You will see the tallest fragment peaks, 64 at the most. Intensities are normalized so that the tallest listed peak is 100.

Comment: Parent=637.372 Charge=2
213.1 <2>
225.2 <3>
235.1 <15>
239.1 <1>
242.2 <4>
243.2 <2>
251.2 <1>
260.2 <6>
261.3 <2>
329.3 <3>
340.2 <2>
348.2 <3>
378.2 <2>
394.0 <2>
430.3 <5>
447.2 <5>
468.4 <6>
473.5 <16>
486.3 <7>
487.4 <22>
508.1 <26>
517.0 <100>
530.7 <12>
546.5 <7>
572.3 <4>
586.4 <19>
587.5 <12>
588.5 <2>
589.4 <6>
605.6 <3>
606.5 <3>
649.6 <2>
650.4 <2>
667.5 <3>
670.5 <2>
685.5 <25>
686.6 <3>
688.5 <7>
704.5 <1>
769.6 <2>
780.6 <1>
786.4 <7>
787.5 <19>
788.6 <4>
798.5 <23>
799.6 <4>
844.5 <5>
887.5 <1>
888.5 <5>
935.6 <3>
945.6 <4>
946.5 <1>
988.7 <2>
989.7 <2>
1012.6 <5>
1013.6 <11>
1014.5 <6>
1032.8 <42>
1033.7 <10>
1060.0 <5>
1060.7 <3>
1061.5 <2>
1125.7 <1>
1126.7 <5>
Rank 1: IQPHLVVGTPGR (confidence 99%)
Modified residues: none
Formula: C57H96N18O15
Calculated monoisotopic mass: 1272.7303 Da
Matched intensity: 71%
Cleavages seen: 8 of 11
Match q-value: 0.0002
Organism: Bacillus subtilis
Residues whose order the peaks leave open: I1-Q2, P10-R12
Assignments: y3 329.3 | y4 430.3 | y5 487.4 | y6 586.4 | y7 685.5 | y8 798.5 | y9 935.6 | y9²⁺ 468.4 | y10 1032.8 | y10²⁺ 517.0 | b2 242.2 | b5 589.4 | b6 688.5 | b7 787.5 | b8 844.5 | b9 945.6 | b9²⁺ 473.5 | y7-H2O 667.5 | y10-H2O²⁺ 508.1 | b2-NH3 225.2 | b5-NH3 572.3 | b6-H2O 670.5 | b7-H2O 769.6 | y7 13C 686.6 | b7 13C 788.6 | y8 13C 799.6 | b9 13C 946.5 | y10 13C 1033.7

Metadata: The sample was taken from Bacillus subtilis subsp. subtilis str. 168. Conditions of this sample: strain: 168; material: cells; medium: LB; extract: anti-FLAG affinity pull-down, in-gel tryptic digest. Protease used: trypsin. Acquired on Q Exactive Plus. The fragment scans are low resolution (about ±0.5 m/z).